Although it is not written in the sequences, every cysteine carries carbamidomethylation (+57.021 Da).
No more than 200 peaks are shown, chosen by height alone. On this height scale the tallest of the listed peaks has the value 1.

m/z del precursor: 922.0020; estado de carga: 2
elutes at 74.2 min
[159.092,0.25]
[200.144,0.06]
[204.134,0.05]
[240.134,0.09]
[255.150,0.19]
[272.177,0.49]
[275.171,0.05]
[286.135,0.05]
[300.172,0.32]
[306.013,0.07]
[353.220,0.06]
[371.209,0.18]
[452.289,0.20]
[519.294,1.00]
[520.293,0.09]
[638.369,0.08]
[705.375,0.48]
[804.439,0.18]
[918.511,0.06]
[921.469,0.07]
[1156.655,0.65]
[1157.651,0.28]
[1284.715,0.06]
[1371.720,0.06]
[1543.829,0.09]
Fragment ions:
ion	m/z
y2	204.134
y3	275.171
y5	519.294
y6	705.375
y7	804.439
y11	1156.655
y13	1284.715
y16	1543.829
b2	300.172
b3	371.209
a2	272.177
internal-APA	240.134
internal-PAAI	353.220
internal-PAAIV	452.289
internal-PAAIVW	638.369
immonium W	159.092
y5 isotope	520.293
y11 isotope	1157.651
Proposed peptide: WLATSGAPAAIVWPFAGK
Posterior probability: 0.99
Monoisotopic mass: 1841.9828 Da | Mass error: +3.6 ppm | Cleavages seen: 9 of 17 | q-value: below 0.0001 | Source protein: WD-repeat family protein (BruAb2_0246, Q579K1) | Species: Brucella abortus | Observed mass: 1841.989 Da

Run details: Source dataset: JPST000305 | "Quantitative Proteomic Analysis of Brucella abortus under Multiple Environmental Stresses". The sample material stems from Brucella abortus. Enzymatic digestion was performed using trypsin. Measured on Q Exactive.